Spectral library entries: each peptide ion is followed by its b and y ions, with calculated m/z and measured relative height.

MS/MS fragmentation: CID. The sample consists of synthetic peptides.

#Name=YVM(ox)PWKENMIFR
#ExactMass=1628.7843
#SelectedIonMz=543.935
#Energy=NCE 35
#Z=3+
161.597 : 0.1 y2++
175.119 : 1.4 y1
218.139 : 0.5 y3++
263.139 : 9.4 b2
283.660 : 0.5 y4++
322.187 : 4.7 y2
340.681 : 0.2 y5++
405.202 : 0.5 y6++
410.174 : 19.1 b3
411.204 : 4.4 b6++
435.271 : 11.0 y3
469.250 : 3.9 y7++
507.227 : 2.2 b4
532.747 : 2.9 b8++
562.289 : 3.3 y8++
566.312 : 3.8 y4
598.267 : 2.9 b9++
610.816 : 55.6 y9++
654.809 : 0.9 b10++
680.355 : 2.5 y5
684.334 : 100.0 y10++
693.307 : 2.3 b5
728.344 : 0.6 b11++
733.868 : 4.0 y11++
809.397 : 2.4 y6
821.401 : 0.5 b6
937.492 : 1.6 y7
950.444 : 0.5 b7
1064.487 : 0.3 b8
1123.572 : 0.2 y8
1195.527 : 0.2 b9
1220.625 : 0.1 y9
END

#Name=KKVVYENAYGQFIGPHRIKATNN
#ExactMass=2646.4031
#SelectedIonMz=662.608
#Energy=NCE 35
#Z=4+
206.804 : 0.4 b5+++
228.171 : 0.3 b4++
247.104 : 0.5 y2
249.818 : 0.1 b6+++
257.197 : 0.5 b2
272.828 : 0.1 y7+++
274.145 : 0.1 y5++
287.832 : 0.1 b7+++
318.514 : 0.2 y8+++
348.151 : 0.5 y3
356.266 : 1.6 b3
365.866 : 1.0 b9+++
369.872 : 0.3 y10+++
374.224 : 1.4 b6++
407.567 : 0.8 y11+++
408.738 : 1.2 y7++
419.188 : 1.6 y4
427.559 : 1.1 b11+++
431.245 : 1.9 b7++
455.334 : 3.1 b4
456.590 : 2.5 y12+++
466.764 : 12.7 b8++
477.267 : 0.8 y8++
499.276 : 2.1 y13+++
514.277 : 0.7 b13+++
525.794 : 7.0 y9++
533.284 : 0.6 b14+++
547.283 : 1.6 y5
548.295 : 11.6 b9++
554.305 : 11.5 y10++
565.635 : 1.0 b15+++
572.637 : 15.2 y15+++
576.806 : 6.2 b10++
596.316 : 8.1 y16+++
610.847 : 12.8 y11++
611.321 : 12.4 b16+++
618.397 : 6.7 b5
634.331 : 10.4 y17+++
640.835 : 6.6 b11++
663.355 : 0.1 b17+++
677.345 : 1.8 y18+++
684.381 : 27.8 y12++
701.050 : 1.8 b18+++
714.370 : 8.1 b12++
731.699 : 4.5 y19+++
747.440 : 5.2 b6
748.410 : 16.3 y13++
764.722 : 2.5 y20+++
767.427 : 1.6 b20+++
770.912 : 4.1 b13++
776.921 : 100.0 y14++
799.422 : 4.1 b14++
801.109 : 17.4 b21+++
816.469 : 2.5 y7
839.124 : 30.9 b22+++
840.443 : 16.2 y22+++
858.452 : 63.6 y15++
861.483 : 3.8 b7
893.971 : 11.2 y16++
916.478 : 1.9 b16++
932.520 : 8.8 b8
950.992 : 8.5 y17++
953.528 : 0.4 y8
994.529 : 0.3 b17++
1015.514 : 1.1 y18++
1050.580 : 0.4 y9
1095.583 : 2.5 b9
1107.602 : 0.8 y10
1146.580 : 0.1 y20++
1150.637 : 0.1 b20++
1152.605 : 1.0 b10
1196.114 : 0.3 y21++
1201.161 : 0.3 b21++
1220.686 : 0.1 y11
1258.182 : 0.1 b22++
1280.663 : 0.2 b11
1427.732 : 0.1 b12
1540.816 : 0.1 b13
END

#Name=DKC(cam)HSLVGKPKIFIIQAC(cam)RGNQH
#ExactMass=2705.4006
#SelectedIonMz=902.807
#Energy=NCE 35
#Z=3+
284.135 : 1.1 y2
306.154 : 0.7 y5++
371.171 : 2.0 b6++
386.169 : 6.0 y6++
398.178 : 6.2 y3
404.160 : 8.5 b3
420.705 : 1.9 b7++
449.216 : 2.3 b8++
455.200 : 10.8 y4
513.263 : 6.6 b9++
541.219 : 20.4 b4
542.259 : 13.9 y9++
611.301 : 18.5 y5
625.837 : 8.5 b11++
628.251 : 11.2 b5
672.336 : 5.4 y11++
682.379 : 25.0 b12++
728.878 : 11.4 y12++
741.335 : 24.7 b6
755.914 : 28.8 b13++
771.331 : 54.0 y6
812.456 : 73.4 b14++
840.403 : 79.2 b7
841.451 : 100.0 y14++
842.369 : 75.3 y7
868.998 : 39.6 b15++
905.499 : 1.6 y15++
END

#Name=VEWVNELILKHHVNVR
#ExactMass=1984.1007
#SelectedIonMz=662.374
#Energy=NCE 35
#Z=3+
194.619 : 0.1 y3++
229.118 : 4.3 b2
244.153 : 0.9 y4++
274.187 : 0.2 y2
312.682 : 2.3 y5++
381.212 : 3.6 y6++
388.230 : 1.2 y3
415.198 : 4.6 b3
445.259 : 1.7 y7++
487.299 : 3.1 y4
501.801 : 3.4 y8++
514.266 : 1.6 b4
558.343 : 2.7 y9++
612.853 : 0.7 b10++
614.885 : 5.9 y10++
624.358 : 5.8 y5
628.309 : 1.6 b5
679.407 : 4.1 y11++
681.382 : 0.7 b11++
736.428 : 31.6 y12++
749.912 : 1.9 b12++
757.352 : 1.1 b6
761.417 : 5.5 y6
785.962 : 29.5 y13++
799.446 : 1.0 b13++
856.468 : 0.6 b14++
870.436 : 6.5 b7
879.002 : 100.0 y14++
889.511 : 1.1 y7
906.002 : 0.3 b15++
943.523 : 11.1 y15++
983.520 : 0.8 b8
1002.596 : 0.7 y8
1096.604 : 0.8 b9
1115.680 : 0.9 y9
1224.699 : 0.1 b10
1228.764 : 0.1 y10
1357.806 : 0.1 y11
1597.885 : 0.1 b13
1711.928 : 0.1 b14
END